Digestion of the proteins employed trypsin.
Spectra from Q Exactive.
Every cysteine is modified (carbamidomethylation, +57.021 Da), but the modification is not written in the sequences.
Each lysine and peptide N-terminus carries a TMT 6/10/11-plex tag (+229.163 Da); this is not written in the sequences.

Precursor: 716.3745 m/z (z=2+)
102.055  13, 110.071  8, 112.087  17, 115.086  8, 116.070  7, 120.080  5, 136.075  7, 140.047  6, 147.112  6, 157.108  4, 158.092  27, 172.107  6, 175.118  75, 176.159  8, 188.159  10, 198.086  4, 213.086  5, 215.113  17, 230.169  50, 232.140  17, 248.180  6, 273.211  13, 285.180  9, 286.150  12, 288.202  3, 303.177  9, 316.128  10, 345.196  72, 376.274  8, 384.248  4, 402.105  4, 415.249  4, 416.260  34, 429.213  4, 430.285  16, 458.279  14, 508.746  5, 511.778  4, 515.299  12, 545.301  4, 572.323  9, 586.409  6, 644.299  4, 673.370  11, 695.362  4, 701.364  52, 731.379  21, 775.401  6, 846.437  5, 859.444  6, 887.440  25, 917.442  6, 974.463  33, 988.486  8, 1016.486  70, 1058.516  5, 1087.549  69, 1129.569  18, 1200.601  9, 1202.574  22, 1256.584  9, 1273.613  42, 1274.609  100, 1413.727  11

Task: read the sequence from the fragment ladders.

Given a precursor m/z of 716.3745 and a charge of 2+, the neutral mass equals 1430.734 Da.

y series (read from the C-terminus; start 19.018, water plus a proton):
y1 175.118: +156.100 = R
y2 232.140: +57.022 = G
y3 303.177: +71.037 = A
y4 416.260: +113.083 = L/I
y5 545.301: +129.041 = E
y6 731.379: +186.078 = W
y? 917.442: +186.063 = tentatively W, or A + D, or E + G, order unknown
y? 974.463: +57.021 = G
y? 1087.549: +113.086 = L/I
Last y ion to MH+: 344.19 = D with the terminal +229.16

b series read N-terminus first; origin at a proton (1.007):
b1 345.196: +344.189 = D with the terminal +229.16
b2 458.279: +113.083 = L/I
b3 515.299: +57.020 = G
b4 572.323: +57.024 = G
b5 701.364: +129.041 = E
b6 887.440: +186.076 = W
b7 1016.486: +129.046 = E
b8 1129.569: +113.083 = L/I
b9 1200.601: +71.032 = A
Difference between MH+ less water and the last b ion: 213.13 = tentatively G + R, or N + V, order unknown

It matches DIGGEWELAGR, which is 1430.736 Da by calculation. The ladders do not distinguish L from I.

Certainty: very strong, 99%
Marked peaks:
m/z 102.06: immonium E
m/z 112.09: immonium R-NH3
m/z 157.11: y1-H2O
m/z 158.09: y1-NH3
m/z 175.12: y1
m/z 215.11: y2-NH3
m/z 230.17: intact tag
m/z 232.14: y2
m/z 286.15: y3-NH3
m/z 303.18: y3
m/z 316.13: internal-EW
m/z 345.20: b1
m/z 416.26: y4
m/z 429.21: internal-WEL
m/z 430.29: a2
m/z 458.28: b2
m/z 515.30: b3
m/z 545.30: y5
m/z 572.32: b4
m/z 673.37: a5
m/z 701.36: b5
m/z 731.38: y6
m/z 859.44: a6
m/z 887.44: b6
m/z 917.44: y8
m/z 974.46: y9
m/z 988.49: a7
m/z 1016.49: b7
m/z 1087.55: y10
m/z 1129.57: b8
m/z 1200.60: b9